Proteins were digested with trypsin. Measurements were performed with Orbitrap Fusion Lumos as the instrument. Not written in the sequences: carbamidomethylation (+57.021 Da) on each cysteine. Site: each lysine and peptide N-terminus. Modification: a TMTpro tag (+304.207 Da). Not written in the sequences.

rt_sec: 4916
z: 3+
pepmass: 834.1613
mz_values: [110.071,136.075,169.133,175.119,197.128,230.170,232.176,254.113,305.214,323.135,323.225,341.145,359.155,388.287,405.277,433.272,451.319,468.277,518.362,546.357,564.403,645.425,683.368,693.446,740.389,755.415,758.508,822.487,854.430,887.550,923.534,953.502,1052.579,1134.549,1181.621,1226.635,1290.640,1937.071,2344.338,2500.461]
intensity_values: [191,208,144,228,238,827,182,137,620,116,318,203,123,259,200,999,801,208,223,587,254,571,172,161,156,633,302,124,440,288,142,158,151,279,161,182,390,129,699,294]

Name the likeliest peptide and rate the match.
* QIVLEKEETEELK | high, 99%

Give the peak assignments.
433.27 b1; 451.32 y1; 305.21 tag ion; 546.36 b2; 645.43 b3; 758.51 b4; 2500.46 parent; 887.55 b5; 564.40 y2; 518.36 a2; 405.28 a1; 1181.62 y7; 693.45 y3; 1052.58 y6; 923.53 y5; 1937.07 b11; 822.49 y4

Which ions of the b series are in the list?
b1, b2, b3, b4, b5 and b11.

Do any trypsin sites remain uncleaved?
Yes: after K6 (1 in all).

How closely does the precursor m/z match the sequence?
The calculated m/z equals 834.1612; accordingly, the error equals +0.1 ppm.